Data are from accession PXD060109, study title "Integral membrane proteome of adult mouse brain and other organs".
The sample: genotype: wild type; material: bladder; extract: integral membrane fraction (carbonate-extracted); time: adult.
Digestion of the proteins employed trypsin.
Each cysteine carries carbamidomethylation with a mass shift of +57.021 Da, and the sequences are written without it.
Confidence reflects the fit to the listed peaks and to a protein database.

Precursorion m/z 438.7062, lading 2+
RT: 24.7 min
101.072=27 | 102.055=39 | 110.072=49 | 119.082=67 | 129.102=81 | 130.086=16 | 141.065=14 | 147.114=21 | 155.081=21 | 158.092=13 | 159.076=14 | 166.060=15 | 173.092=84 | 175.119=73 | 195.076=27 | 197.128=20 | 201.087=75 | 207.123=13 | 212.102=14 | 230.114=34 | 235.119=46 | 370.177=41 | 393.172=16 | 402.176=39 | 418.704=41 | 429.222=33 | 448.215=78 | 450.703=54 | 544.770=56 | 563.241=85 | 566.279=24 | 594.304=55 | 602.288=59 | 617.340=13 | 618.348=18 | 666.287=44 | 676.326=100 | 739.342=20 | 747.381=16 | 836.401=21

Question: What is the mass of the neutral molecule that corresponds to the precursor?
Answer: Multiplying (m/z − 1.00728) by 2 gives a neutral mass of 875.398 Da.

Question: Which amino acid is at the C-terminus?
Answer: Residue: arginine (R).

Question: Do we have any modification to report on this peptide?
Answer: No, nothing to report.

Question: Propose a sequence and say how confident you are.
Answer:
1. AELDGSER - 0.99

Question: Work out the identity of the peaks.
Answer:
175.12	y(1)
448.22	y(4)
563.24	y(5)
676.33	y(6)
201.09	b(2)
158.09	y(1)-NH3
173.09	a(2)
102.06	imm(E)